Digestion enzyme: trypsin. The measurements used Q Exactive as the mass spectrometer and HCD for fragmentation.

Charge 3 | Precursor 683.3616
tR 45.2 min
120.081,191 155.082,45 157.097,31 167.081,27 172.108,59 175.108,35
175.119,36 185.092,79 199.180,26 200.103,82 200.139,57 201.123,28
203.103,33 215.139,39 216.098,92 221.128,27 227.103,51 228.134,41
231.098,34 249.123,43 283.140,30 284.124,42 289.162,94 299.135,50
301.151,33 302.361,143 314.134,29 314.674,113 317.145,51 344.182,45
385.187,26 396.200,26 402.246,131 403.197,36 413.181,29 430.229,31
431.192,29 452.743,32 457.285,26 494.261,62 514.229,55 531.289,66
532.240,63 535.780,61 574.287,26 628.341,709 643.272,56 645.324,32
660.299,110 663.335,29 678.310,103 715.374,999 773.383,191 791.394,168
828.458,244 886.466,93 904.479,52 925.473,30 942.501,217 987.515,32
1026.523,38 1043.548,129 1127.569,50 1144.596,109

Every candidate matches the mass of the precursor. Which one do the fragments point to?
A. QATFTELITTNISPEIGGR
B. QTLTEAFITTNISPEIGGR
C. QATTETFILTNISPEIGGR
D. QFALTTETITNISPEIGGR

Answer A: QATFTELITTNISPEIGGR. For the b and y ions, the match counts are 16 for A, 13 for B, 12 for C and 11 for D.

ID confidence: very high
Peaks accounted for:
y1	175.119
y3	289.162
y4	402.246
y5	531.289
y6	628.341
y6(2+)	314.674
y7	715.374
y8	828.458
y9	942.501
y10	1043.548
y11	1144.596
b2	200.103
b3	301.151
b6	678.310
b7	791.394
b8	904.479
y9-NH3	925.473
y10-NH3	1026.523
y11-NH3	1127.569
b3-H2O	283.140
b3-NH3	284.124
b4-NH3	431.192
b5-NH3	532.240
b6-H2O	660.299
b7-H2O	773.383
b8-H2O	886.466
b9-H2O	987.515
a2	172.108
internal-SP-CO	157.097
internal-SP-H2O	167.081
internal-TT-CO	175.108
internal-SP	185.092
internal-NI-CO	200.139
internal-IS	201.123
internal-TT	203.103
internal-IT	215.139
internal-TN	216.098
internal-TF-CO	221.128
internal-PE	227.103
internal-NI	228.134
internal-TE	231.098
internal-TF	249.123
internal-TTN-H2O	299.135
internal-SPE	314.134
internal-TTN	317.145
internal-TEL	344.182
internal-ITTN	430.229
immonium F	120.081